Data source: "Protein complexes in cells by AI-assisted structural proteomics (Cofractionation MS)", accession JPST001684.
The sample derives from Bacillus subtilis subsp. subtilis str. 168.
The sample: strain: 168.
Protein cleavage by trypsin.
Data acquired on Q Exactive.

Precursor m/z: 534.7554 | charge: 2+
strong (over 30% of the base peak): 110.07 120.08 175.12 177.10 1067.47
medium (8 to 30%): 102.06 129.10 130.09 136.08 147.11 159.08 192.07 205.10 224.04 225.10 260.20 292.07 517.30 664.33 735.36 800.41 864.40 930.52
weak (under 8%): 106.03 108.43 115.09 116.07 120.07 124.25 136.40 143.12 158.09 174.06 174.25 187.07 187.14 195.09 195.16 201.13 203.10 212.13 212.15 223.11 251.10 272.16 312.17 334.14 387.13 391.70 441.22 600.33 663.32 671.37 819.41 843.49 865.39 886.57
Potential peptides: {"GFEAM(+15.99)GAEIK": "99%"}
Modifications: oxidation on M5
Molecular formula: C46H73N11O16S
Precursor mass error: +0.5 ppm
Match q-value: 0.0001
Source protein: UDP-N-acetylglucosamine 1-carboxyvinyltransferase 1 (murAA, P70965)
Neutral mass: 1067.496 Da
Identified fragments: Imm-E = 102.06, Imm-F = 120.08, y1-H2O = 129.10, y1-NH3 = 130.09, y1 = 147.11, a2 = 177.10, b2 = 205.10, y2 = 260.20, b3 = 334.14, y5 = 517.30, y6-CH4SO = 600.33, y6 = 664.33, y7-CH4SO = 671.37, y7 = 735.36, y8-CH4SO = 800.41, y8 = 864.40